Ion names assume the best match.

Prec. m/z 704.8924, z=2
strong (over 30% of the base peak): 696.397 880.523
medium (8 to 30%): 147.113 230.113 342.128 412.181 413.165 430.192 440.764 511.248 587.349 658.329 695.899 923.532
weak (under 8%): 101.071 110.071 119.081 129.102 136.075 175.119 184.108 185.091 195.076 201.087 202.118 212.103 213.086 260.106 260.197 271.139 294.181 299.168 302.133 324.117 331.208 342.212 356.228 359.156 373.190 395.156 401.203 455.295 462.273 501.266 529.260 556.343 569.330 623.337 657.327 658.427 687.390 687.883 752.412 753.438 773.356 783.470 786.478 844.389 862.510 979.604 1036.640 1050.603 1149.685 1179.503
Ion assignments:
- 101.071: a1+
- 129.102: y1-H2O+
- 147.113: y1+
- 201.087: EA internal
- 202.118: a2+
- 212.103: b2-H2O+
- 213.086: b2-NH3+
- 230.113: b2+
- 294.181: VPP internal
- 302.133: TEA internal
- 342.128: b3-NH3+
- 359.156: b3+
- 401.203: TEAV internal
- 412.181: b4-H2O+
- 413.165: b4-NH3+
- 430.192: b4+
- 440.764: y7++
- 501.266: a5+
- 511.248: b5-H2O+
- 529.260: b5+
- 587.349: y4+
- 783.470: y6+
- 862.510: y7-H2O+
- 880.523: y7+
Potential peptides:
1. QTEAVPPVPTK(+114.04)K (high)
Modified residues: a diglycine remnant of ubiquitin on K11
Theoretical neutral mass: 1407.7722 Da
Mass error: -1.4 ppm
Share of listed intensity explained: 57%
Measured neutral mass: 1407.770 Da

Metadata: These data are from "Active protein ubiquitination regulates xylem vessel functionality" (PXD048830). Species: Arabidopsis thaliana. The sample: material: seedling; treatment: dexamethasone (DEX); dose: 10 uM; time: 6 h; medium: Murashige and Skoog medium; extract: ubiquitin remnant (K-ε-GG) peptide immunoprecipitation. Digestion: trypsin. Mass spectrometer Q Exactive Plus, fragmentation HCD.